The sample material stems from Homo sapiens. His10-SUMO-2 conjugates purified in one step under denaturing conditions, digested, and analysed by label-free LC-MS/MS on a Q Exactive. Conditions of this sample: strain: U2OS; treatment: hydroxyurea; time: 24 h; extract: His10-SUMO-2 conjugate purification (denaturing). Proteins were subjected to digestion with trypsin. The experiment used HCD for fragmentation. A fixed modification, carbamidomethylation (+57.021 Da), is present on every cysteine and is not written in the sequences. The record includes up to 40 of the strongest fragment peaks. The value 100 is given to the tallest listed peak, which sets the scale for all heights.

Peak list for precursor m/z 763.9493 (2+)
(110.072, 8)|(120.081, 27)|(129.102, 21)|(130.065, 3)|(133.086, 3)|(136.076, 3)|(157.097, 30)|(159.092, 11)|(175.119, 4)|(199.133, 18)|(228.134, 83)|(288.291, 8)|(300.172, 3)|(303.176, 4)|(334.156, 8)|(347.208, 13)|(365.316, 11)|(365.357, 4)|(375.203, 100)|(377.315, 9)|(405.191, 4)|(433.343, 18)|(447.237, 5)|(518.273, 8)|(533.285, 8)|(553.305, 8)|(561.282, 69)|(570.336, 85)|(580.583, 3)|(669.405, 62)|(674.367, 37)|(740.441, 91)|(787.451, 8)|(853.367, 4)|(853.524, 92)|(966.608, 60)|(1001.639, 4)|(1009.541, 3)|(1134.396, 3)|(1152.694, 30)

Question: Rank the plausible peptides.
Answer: (+43.01)-LAFWLLAVPAVGAR, probability 99%

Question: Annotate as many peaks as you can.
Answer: imm. F (120.081) | a1 (129.102) | b1 (157.097) | imm. W (159.092) | y1 (175.119) | b2 (228.134) | int WL (300.172) | y3 (303.176) | int FW (334.156) | a3 (347.208) | b3 (375.203) | int AFW (405.191) | int FWL (447.237) | int AFWL (518.273) | a4 (533.285) | y6-NH3 (553.305) | b4 (561.282) | y6 (570.336) | y7 (669.405) | b5 (674.367) | y8 (740.441) | b6 (787.451) | y9 (853.524) | y10 (966.608) | y11 (1152.694)

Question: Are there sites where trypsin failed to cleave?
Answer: No missed sites.

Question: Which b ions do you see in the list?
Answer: b1, b2, b3, b4, b5 and b6.

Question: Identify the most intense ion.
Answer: m/z 375.203 = b3; the first 3 residues (LAF), charge 1+.